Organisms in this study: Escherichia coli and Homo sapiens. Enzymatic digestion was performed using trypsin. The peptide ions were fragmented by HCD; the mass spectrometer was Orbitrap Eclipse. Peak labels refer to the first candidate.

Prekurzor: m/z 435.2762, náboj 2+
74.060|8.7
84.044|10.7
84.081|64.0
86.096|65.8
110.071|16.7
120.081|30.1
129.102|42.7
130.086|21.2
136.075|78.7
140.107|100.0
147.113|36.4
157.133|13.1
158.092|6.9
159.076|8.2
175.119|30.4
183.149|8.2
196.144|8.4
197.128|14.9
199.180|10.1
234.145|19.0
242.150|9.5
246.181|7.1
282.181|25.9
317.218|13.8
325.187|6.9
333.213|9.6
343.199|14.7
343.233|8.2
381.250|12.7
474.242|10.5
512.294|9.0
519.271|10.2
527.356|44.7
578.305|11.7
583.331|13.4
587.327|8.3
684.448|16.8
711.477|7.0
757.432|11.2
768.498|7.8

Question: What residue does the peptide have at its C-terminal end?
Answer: K, that is, lysine.

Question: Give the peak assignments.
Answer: 147.113 y1; 246.181 y2; 317.218 y3; 527.356 y5; 711.477 y6; 768.498 y7; 159.076 b2; 343.199 b3; 129.102 y1-H2O; 130.086 y1-NH3; 325.187 b3-H2O; 74.060 a1; 282.181 internal-PIA; 381.250 internal-PIAV; 84.081 Imm-K-NH3; 86.096 Imm-L/I

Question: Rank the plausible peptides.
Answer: TGK[Propionyl]PIAVK - 90%

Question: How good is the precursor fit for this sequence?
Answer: The calculated m/z comes out at 435.2764, for an error of -0.4 ppm.